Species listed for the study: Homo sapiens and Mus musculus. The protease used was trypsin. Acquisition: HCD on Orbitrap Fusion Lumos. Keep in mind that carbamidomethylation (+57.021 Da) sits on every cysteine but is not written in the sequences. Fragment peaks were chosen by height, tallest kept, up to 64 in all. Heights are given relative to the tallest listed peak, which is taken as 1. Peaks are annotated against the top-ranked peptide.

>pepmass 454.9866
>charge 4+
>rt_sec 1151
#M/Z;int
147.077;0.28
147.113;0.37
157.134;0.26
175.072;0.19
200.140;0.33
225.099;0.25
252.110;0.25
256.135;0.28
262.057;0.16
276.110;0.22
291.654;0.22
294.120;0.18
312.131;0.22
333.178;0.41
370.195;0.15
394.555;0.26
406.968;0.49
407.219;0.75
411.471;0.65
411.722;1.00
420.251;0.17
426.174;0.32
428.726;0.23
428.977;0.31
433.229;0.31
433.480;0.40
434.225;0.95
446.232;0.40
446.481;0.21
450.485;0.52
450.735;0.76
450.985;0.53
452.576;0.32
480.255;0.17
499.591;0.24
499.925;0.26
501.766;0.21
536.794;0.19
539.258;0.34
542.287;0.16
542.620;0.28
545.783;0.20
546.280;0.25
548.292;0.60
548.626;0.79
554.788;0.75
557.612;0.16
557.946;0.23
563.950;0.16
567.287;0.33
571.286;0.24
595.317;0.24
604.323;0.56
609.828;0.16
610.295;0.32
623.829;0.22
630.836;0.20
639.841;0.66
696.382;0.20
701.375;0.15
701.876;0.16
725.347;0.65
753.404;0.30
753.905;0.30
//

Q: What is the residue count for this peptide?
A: The peptide is 16 residues long.

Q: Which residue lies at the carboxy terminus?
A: Lysine, i.e. K.

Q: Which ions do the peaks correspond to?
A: 147.077 is a2+, 147.113 is y1+, 175.072 is b2+, 225.099 is int SH, 252.110 is int HN, 294.120 is b3-H2O+, 312.131 is b3+, 333.178 is y3+, 370.195 is y9+++, 411.471 is y14++++, 411.722 is y14++++ iso1, 426.174 is b4+, 433.229 is y15++++, 433.480 is y15++++ iso1, 434.225 is y4+, 450.485 is precursor-H2O++++, 450.735 is precursor-NH3++++, 450.985 is precursor-NH3++++ iso1, 501.766 is b9++, 539.258 is b5+, 545.783 is y9-H2O++, 546.280 is y9-NH3++, 548.292 is y14+++, 548.626 is y14+++ iso1, 554.788 is y9++, 557.612 is b15+++, 557.946 is b15+++ iso1, 567.287 is b10++, 571.286 is y5+, 595.317 is y10-H2O++, 604.323 is y10++, 610.295 is b6+, 623.829 is b11++, 630.836 is y11-H2O++, 639.841 is y11++, 696.382 is y12++, 753.404 is y13++, 753.905 is y13++ iso1

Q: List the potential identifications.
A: SSHNLAVHRMIHTGEK, probability 0.99